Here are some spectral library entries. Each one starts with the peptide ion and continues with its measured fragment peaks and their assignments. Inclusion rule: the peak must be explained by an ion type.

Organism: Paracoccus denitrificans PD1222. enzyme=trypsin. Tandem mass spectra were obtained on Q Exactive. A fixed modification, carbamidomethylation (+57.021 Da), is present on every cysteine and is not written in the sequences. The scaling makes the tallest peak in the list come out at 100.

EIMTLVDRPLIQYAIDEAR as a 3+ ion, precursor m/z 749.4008
x=175.119, int=26, id=y1
x=215.139, int=100, id=a2
x=243.134, int=44, id=b2
x=246.156, int=27, id=y2
x=375.200, int=27, id=y3
x=457.211, int=20, id=b4-H2O
x=490.225, int=11, id=y4
x=603.309, int=14, id=y5
x=674.348, int=20, id=y6
x=722.899, int=21, id=y12^2
x=780.410, int=47, id=y13^2
x=829.947, int=69, id=y14^2
x=837.414, int=61, id=y7
x=886.491, int=41, id=y15^2
x=937.014, int=57, id=y16^2
x=965.469, int=11, id=y8
x=1002.536, int=62, id=y17^2
Match probability: 99%

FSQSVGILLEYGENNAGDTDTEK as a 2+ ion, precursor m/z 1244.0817
x=216.099, int=20, id=int SQ
x=258.146, int=10, id=y2-H2O
x=345.157, int=12, id=b3-H2O
x=357.214, int=10, id=int SVGI
x=363.165, int=11, id=b3
x=377.202, int=14, id=y3
x=432.188, int=50, id=b4-H2O
x=450.198, int=33, id=b4
x=492.234, int=15, id=y4
x=531.257, int=32, id=b5-H2O
x=588.278, int=11, id=b6-H2O
x=593.278, int=57, id=y5
x=606.287, int=32, id=b6
x=701.361, int=12, id=b7-H2O
x=708.297, int=11, id=y6
x=719.367, int=17, id=b7
x=765.326, int=64, id=y7
x=814.443, int=11, id=b8-H2O
x=832.461, int=13, id=b8
x=836.370, int=40, id=y8
x=950.408, int=15, id=y9
x=1064.440, int=17, id=y10
x=1250.514, int=98, id=y12
x=1413.570, int=100, id=y13
x=1524.617, int=14, id=y14-H2O
x=1525.597, int=18, id=y14-NH3
x=1542.618, int=93, id=y14
x=1655.691, int=96, id=y15
x=1768.799, int=94, id=y16
x=1881.880, int=16, id=y17
x=1938.891, int=64, id=y18
Match probability: 99%

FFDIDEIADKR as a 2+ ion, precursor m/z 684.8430
x=120.081, int=100, id=F immonium
x=157.134, int=4, id=int IA-CO
x=175.119, int=19, id=y1
x=185.129, int=4, id=int IA
x=201.124, int=8, id=int DI-CO
x=229.119, int=3, id=int DI
x=263.103, int=4, id=int FD
x=267.149, int=58, id=a2
x=295.144, int=18, id=b2
x=303.214, int=46, id=y2
x=410.171, int=36, id=b3
x=418.241, int=4, id=y3
x=489.280, int=8, id=y4
x=537.777, int=4, id=y9^2
x=602.364, int=9, id=y5
x=611.308, int=4, id=y10^2
x=731.407, int=13, id=y6
x=846.432, int=37, id=y7
x=959.517, int=15, id=y8
x=1074.546, int=33, id=y9
Match probability: 99%

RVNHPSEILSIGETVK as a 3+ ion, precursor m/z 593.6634
x=129.103, int=29, id=y1-H2O
x=130.087, int=14, id=y1-NH3
x=147.113, int=29, id=y1
x=185.092, int=11, id=int PS
x=246.181, int=12, id=y2
x=296.124, int=13, id=int PSE-H2O
x=314.134, int=18, id=int PSE
x=337.181, int=18, id=b6-H2O^2
x=346.185, int=17, id=b6^2
x=347.229, int=11, id=y3
x=370.222, int=14, id=b3
x=401.701, int=37, id=b7-H2O^2
x=410.707, int=67, id=b7^2
x=467.249, int=30, id=b8^2
x=479.284, int=41, id=a4
x=490.254, int=11, id=b4-NH3
x=507.280, int=100, id=b4
x=533.293, int=25, id=y5
x=558.301, int=17, id=b10-H2O^2
x=567.307, int=11, id=b10^2
x=646.379, int=13, id=y6
x=733.410, int=54, id=y7
x=820.406, int=22, id=b7
x=846.493, int=41, id=y8
x=1088.628, int=11, id=y10
x=1175.656, int=11, id=y11
Match probability: 99%

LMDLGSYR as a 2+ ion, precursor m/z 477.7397
x=86.097, int=100, id=L/I immonium
x=104.053, int=13, id=M immonium
x=112.087, int=2, id=R-NH3 immonium
x=136.076, int=4, id=Y immonium
x=158.092, int=3, id=y1-NH3
x=175.119, int=12, id=y1
x=201.123, int=5, id=int DL-CO
x=217.137, int=84, id=a2
x=229.118, int=2, id=int DL
x=245.132, int=15, id=b2
x=247.075, int=7, id=int MD
x=321.158, int=5, id=y2-NH3
x=338.182, int=2, id=y2
x=360.159, int=19, id=b3
x=425.214, int=4, id=y3
x=465.209, int=4, id=y4-NH3
x=482.237, int=33, id=y4
x=595.320, int=41, id=y5
x=692.338, int=4, id=y6-H2O
x=693.323, int=3, id=y6-NH3
x=710.347, int=88, id=y6
x=841.388, int=22, id=y7
Match probability: 99%

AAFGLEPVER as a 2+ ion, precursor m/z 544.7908
x=86.097, int=55, id=L/I immonium
x=115.087, int=12, id=a2
x=120.081, int=100, id=F immonium
x=143.082, int=12, id=b2
x=171.113, int=3, id=int GL
x=175.119, int=13, id=y1
x=177.102, int=2, id=int FG-CO
x=197.129, int=2, id=int PV
x=205.097, int=10, id=int FG
x=243.134, int=4, id=int LE
x=276.135, int=4, id=int AFG
x=290.150, int=3, id=b3
x=318.181, int=5, id=int FGL
x=319.178, int=2, id=a4
x=347.172, int=4, id=b4
x=483.256, int=3, id=y4-NH3
x=500.283, int=41, id=y4
x=611.314, int=3, id=y5-H2O
x=629.326, int=19, id=y5
x=742.410, int=10, id=y6
x=799.431, int=35, id=y7
x=946.501, int=9, id=y8
Match probability: 99%